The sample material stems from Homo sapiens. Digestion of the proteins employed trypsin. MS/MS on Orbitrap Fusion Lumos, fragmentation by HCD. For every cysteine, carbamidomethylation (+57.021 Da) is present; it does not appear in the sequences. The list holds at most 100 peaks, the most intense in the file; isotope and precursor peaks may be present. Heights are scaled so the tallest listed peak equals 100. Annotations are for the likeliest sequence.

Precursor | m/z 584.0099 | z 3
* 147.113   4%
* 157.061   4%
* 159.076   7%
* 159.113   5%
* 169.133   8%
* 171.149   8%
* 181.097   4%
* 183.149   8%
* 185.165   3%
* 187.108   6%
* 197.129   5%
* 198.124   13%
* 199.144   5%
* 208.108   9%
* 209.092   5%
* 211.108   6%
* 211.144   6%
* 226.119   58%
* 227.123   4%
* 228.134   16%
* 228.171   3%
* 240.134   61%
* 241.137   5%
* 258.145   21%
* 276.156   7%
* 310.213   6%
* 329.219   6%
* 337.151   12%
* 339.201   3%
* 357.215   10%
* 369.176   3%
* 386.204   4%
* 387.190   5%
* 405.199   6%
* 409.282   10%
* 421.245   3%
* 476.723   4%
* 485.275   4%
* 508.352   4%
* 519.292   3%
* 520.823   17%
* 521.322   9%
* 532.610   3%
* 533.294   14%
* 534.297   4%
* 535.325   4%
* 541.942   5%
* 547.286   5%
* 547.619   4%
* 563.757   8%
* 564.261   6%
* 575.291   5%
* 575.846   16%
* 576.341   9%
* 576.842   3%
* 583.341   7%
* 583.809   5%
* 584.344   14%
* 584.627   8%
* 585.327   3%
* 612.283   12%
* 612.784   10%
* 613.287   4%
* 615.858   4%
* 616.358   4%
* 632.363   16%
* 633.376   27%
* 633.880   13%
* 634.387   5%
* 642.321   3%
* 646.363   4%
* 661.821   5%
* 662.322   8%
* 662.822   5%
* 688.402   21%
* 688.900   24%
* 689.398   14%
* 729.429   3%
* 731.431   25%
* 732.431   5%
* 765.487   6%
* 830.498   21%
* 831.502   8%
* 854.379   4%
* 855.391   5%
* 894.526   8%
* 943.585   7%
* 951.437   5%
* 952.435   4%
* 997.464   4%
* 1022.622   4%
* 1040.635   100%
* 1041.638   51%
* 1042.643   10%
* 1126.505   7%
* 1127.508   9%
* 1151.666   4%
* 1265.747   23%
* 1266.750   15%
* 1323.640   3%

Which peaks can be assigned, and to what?
147.113 is y_1 +K; 276.156 is y_2 +E; 405.199 is y_3 +E; 533.294 is y_4 +K; 632.363 is y_5 +V; 731.431 is y_6 +V; 830.498 is y_7 +V; 943.585 is y_8 +L; 1040.635 is y_9 +P; 520.823 is y_9++; 1265.747 is y_11 +PQ; 633.376 is y_11++; 159.076 is b_2 +AS; 258.145 is b_3 +V; 357.215 is b_4 +V; 485.275 is b_5 +Q; 387.190 is y_3-H2O; 1022.622 is y_9-H2O; 1151.666 is y_10-NH3; 575.846 is y_10-H2O++; 688.402 is y_12-H2O++; 688.900 is y_12-NH3++; 240.134 is b_3-H2O; 339.201 is b_4-H2O; 729.429 is b_14-NH3++; 329.219 is a_4; 159.113 is internal SV-CO; 171.149 is internal VV-CO; 183.149 is internal PL-CO; 187.108 is internal SV; 198.124 is internal QP-CO; 199.144 is internal VV; 211.144 is internal PL; 226.119 is internal QP; 228.134 is internal VQ; 228.171 is internal VK; 310.213 is internal PLV; 409.282 is internal PLVV; 508.352 is internal PLVVV; 535.325 is internal PQPLV; 227.123 is internal QP M+1; 241.137 is b_3-H2O M+1; 521.322 is y_9++ M+1; 534.297 is y_4 M+1; 633.880 is y_11++ M+1; 634.387 is y_11++ M+2; 689.398 is y_12-NH3++ M+1; 732.431 is y_6 M+1; 831.502 is y_7 M+1; 1041.638 is y_9 M+1; 1042.643 is y_9 M+2; 1266.750 is y_11 M+1

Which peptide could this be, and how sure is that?
1) ASVVQPQPLVVVKEEK: confident

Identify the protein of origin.
Bromodomain-containing protein 4 (BRD4, O60885), residues 1099 to 1114.

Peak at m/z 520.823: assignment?
At m/z 520.823 the ion is y_9++, which denotes the last 9 residues (PLVVVKEEK), charge 2+.

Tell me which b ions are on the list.
b2, b3, b4 and b5.